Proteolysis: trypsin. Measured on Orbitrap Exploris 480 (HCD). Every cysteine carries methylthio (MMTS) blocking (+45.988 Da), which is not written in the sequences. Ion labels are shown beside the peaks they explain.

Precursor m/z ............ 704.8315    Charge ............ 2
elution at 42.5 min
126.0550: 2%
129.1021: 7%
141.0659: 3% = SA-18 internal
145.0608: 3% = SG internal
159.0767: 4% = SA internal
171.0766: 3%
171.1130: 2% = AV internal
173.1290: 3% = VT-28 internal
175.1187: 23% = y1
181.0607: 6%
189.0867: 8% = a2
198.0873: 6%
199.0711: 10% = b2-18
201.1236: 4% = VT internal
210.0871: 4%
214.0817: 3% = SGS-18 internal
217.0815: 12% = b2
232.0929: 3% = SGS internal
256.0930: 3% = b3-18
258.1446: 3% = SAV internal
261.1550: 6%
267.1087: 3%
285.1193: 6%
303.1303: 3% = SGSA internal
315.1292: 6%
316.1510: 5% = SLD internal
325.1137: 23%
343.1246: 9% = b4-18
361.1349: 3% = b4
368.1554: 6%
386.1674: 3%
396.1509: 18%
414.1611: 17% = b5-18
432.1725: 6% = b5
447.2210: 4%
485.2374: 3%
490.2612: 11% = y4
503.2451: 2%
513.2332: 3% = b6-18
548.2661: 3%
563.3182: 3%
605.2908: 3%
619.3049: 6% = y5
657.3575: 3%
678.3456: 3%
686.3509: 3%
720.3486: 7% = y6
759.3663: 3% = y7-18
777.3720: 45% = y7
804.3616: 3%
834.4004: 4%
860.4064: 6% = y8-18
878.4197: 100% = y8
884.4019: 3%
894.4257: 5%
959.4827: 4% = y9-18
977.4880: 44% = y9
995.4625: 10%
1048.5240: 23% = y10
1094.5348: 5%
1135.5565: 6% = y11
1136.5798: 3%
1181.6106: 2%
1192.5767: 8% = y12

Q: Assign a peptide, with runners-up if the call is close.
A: ESGSAVTGTESLDR
Confidence in the match: 0.99